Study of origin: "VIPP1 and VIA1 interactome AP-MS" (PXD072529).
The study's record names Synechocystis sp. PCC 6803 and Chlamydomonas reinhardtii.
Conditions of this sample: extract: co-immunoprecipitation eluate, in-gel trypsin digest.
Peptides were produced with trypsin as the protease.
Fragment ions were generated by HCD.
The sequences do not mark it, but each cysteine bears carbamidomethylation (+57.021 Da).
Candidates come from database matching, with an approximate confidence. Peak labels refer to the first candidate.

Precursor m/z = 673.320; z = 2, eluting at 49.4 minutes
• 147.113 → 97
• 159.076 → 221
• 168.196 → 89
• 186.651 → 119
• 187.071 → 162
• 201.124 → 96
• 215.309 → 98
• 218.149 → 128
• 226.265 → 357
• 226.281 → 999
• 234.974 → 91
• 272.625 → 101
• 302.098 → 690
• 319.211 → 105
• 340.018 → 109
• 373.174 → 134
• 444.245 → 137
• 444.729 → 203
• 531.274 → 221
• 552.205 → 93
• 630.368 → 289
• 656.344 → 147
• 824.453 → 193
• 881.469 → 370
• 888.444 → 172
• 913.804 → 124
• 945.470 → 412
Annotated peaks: 147.113 (y1), 218.149 (y2), 444.245 (y4), 531.274 (y5), 888.444 (y8), 444.729 (y8++), 945.470 (y9), 187.071 (b2), 302.098 (b3), 201.124 (y2-NH3), 824.453 (y8-CH4SO), 881.469 (y9-CH4SO), 159.076 (a2)
Best hit: DADVGPM[+15.9949]ISPEAK
Confidence: confident
Share of listed intensity explained: 52% | Taxon: Chlamydomonas reinhardtii | Measured neutral mass: 1344.625 Da